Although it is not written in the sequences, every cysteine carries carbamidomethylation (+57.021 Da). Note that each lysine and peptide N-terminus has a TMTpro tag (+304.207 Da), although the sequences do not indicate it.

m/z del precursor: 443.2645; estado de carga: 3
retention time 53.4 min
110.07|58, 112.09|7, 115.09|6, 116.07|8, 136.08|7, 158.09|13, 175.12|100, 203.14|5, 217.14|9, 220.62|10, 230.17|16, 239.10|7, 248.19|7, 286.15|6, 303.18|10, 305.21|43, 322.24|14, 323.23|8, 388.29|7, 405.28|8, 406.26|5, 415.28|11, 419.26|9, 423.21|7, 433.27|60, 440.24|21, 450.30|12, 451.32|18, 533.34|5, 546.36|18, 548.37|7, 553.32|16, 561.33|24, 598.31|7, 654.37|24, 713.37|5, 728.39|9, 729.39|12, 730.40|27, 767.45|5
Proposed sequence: QQLTLHQR (almost certain, 99%)
Chemical formula: C51[13C]7H99N17[15N]2O16
Calculated mass: 1326.7693 Da
Error: +1.8 ppm
Bond coverage: 7 of 7
Precursor neutral mass: 1326.772 Da
Order not fixed by the main ion series: none
Ions assigned:
110.07|58 imm. H, 112.09|7 imm. R-NH3, 115.09|6 ?, 116.07|8 ?, 136.08|7 ?, 158.09|13 y1-NH3, 175.12|100 y1, 203.14|5 ?, 217.14|9 ?, 220.62|10 y3²⁺, 230.17|16 ?, 239.10|7 ?, 248.19|7 ?, 286.15|6 y2-NH3, 303.18|10 y2, 305.21|43 intact tag, 322.24|14 ?, 323.23|8 ?, 388.29|7 ?, 405.28|8 a1, 406.26|5 ?, 415.28|11 ?, 419.26|9 ?, 423.21|7 y3-NH3, 433.27|60 b1, 440.24|21 y3, 450.30|12 ?, 451.32|18 ?, 533.34|5 a2, 546.36|18 ?, 548.37|7 ?, 553.32|16 y4, 561.33|24 b2, 598.31|7 ?, 654.37|24 y5, 713.37|5 ?, 728.39|9 ?, 729.39|12 ?, 730.40|27 ?, 767.45|5 y6

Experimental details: This sample is of Homo sapiens origin. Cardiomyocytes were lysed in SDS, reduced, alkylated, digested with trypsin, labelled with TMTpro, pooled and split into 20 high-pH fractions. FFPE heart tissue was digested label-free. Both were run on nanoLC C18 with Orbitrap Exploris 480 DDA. Cleavage enzyme: trypsin. Note that the data were acquired on Orbitrap Exploris 480 with HCD fragmentation.